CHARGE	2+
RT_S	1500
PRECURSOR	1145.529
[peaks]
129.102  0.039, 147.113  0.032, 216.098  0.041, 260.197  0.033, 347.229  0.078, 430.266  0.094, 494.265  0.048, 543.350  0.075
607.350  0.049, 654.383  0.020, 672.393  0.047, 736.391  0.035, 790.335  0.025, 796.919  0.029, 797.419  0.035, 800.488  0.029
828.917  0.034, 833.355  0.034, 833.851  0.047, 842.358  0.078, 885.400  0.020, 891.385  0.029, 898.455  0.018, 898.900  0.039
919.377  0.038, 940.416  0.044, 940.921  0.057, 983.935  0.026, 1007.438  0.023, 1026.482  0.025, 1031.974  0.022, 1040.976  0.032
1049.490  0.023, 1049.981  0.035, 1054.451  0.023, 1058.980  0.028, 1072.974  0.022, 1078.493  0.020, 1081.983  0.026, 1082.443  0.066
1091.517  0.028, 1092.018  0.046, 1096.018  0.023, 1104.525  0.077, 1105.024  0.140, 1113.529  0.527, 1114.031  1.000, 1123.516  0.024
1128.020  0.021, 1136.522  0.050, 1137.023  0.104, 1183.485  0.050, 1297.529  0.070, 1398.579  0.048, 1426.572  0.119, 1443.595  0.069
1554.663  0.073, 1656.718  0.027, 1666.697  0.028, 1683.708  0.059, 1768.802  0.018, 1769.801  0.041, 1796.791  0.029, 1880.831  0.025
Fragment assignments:
- 147.113: y_1 +K
- 260.197: y_2 +L
- 347.229: y_3 +S
- 494.265: y_4 +M(ox)
- 607.350: y_5 +L
- 736.391: y_6 +E
- 828.917: y_13²⁺
- 216.098: b_2 +TN
- 790.335: b_7
- 919.377: b_8 +E
- 1082.443: b_9 +Y
- 1183.485: b_10 +T
- 1297.529: b_11 +N
- 1426.572: b_12 +E
- 1554.663: b_13 +K
- 1683.708: b_14 +E
- 842.358: b_14²⁺
- 1796.791: b_15 +L
- 898.900: b_15²⁺
- 129.102: y_1-H2O
- 430.266: y_4-CH4SO
- 543.350: y_5-CH4SO
- 672.393: y_6-CH4SO
- 800.488: y_7-CH4SO
- 796.919: y_13-CH4SO²⁺
- 833.355: b_14-H2O²⁺
- 833.851: b_14-NH3²⁺
- 891.385: a_8
- 1054.451: a_9
- 1398.579: a_12
- 1768.802: a_15
- 1113.529: parent-CH4SO²⁺
- 1136.522: parent-H2O²⁺
- 1137.023: parent-NH3²⁺
- 797.419: y_13-CH4SO²⁺+i
- 1114.031: parent-CH4SO²⁺+i
Sequence: TNSESDREYTNEKELM(ox)SLK
Chance of being right: 0.99
Molecular formula: C93H152N26O39S
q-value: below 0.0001
Neutral mass: 2289.043 Da
Residues the ladder does not order: T1-N2, S3-D6

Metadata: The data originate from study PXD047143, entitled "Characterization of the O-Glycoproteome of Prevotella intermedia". The sample was prepared from Prevotella intermedia ATCC 25611 = DSM 20706. Sample details: strain: ATCC 25611. Protein cleavage by trypsin. These spectra were measured on Orbitrap Fusion Lumos.